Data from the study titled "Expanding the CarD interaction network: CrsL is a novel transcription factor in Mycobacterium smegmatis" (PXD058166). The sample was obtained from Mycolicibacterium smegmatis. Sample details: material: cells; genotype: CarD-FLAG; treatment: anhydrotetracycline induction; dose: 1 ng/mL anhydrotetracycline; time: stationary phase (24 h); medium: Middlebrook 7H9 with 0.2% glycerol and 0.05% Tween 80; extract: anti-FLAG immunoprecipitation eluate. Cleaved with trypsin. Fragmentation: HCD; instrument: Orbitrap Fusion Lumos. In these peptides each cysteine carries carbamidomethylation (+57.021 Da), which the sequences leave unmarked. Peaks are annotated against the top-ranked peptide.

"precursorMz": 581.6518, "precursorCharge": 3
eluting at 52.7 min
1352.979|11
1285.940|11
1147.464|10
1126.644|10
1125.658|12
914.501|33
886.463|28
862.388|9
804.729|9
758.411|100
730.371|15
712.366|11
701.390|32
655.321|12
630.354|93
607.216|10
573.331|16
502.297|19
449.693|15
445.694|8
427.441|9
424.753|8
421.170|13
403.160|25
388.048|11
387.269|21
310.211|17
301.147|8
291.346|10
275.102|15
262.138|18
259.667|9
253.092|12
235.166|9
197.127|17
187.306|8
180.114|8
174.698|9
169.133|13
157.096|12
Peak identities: int(VG) = 157.10, int(PV-28) = 169.13, int(PV) = 197.13, b2-18 = 275.10, int(PVL) = 310.21, y3 = 387.27, b3-18 = 403.16, b3 = 421.17, y4 = 502.30, y5 = 573.33, y6 = 630.35, y7 = 701.39, b6-18 = 712.37, b6 = 730.37, y8 = 758.41, b8 = 886.46, y10 = 914.50, y12 = 1126.64
Suggested sequence: EYQPVLVGVGAGADVLR - confident
PTMs: none
Monoisotopic mass: 1741.9363 Da
Explained intensity: 68%
Species: Mycolicibacterium smegmatis
Order not fixed by the main ion series: E1-Q3, P4-V5, V15-R17